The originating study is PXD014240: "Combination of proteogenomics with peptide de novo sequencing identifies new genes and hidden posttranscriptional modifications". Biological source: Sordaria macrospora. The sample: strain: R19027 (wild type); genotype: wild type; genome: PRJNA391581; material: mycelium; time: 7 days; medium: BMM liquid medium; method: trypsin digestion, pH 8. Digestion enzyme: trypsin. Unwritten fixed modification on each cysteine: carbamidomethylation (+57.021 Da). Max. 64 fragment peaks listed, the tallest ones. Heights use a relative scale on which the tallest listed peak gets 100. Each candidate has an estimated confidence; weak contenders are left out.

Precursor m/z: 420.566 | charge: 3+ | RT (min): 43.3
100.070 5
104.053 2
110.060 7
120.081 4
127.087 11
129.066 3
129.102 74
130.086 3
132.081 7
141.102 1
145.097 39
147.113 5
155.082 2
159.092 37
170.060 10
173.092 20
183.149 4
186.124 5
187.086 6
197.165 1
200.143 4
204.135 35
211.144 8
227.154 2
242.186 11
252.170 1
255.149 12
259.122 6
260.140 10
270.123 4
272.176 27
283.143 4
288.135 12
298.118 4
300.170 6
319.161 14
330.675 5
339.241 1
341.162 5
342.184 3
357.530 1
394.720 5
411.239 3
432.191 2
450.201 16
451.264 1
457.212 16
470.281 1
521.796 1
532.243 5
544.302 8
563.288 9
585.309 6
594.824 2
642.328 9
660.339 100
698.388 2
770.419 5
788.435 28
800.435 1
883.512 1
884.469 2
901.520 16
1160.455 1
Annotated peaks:
mz,ion
104.05,immonium M
129.10,y1-H2O
130.09,y1-NH3
145.10,a2
147.11,y1
155.08,b2-H2O
159.09,immonium W
173.09,b2
183.15,PL-CO internal
186.12,y2-H2O
204.14,y2
211.14,PL internal
242.19,LK internal
260.14,TW-CO internal
270.12,TW-H2O internal
272.18,WL-CO internal
288.14,TW internal
300.17,WL internal
319.16,y3
330.68,y6^2+
339.24,LKP internal
341.16,b3-H2O
342.18,PLM internal
394.72,y7^2+
432.19,y4-H2O
450.20,y4
451.26,y8^2+
457.21,PLMD internal
470.28,KPLM internal
544.30,y9^2+
563.29,y5
594.82,y10^2+
642.33,y6-H2O
660.34,y6
770.42,y7-H2O
788.44,y7
883.51,y8-H2O
901.52,y8
ID: ATWLKPLMDGK
Confidence in the match: firm
Modified residues: none
Theoretical neutral mass: 1258.6744 Da
Cleavages seen: 10 of 10
From protein: Uncharacterized protein (SMACR_07559, A0A8S8ZYA4)
Residues: 130-140
Species: Sordaria macrospora
Measured neutral mass: 1258.676 Da
Stretches of unproven order: none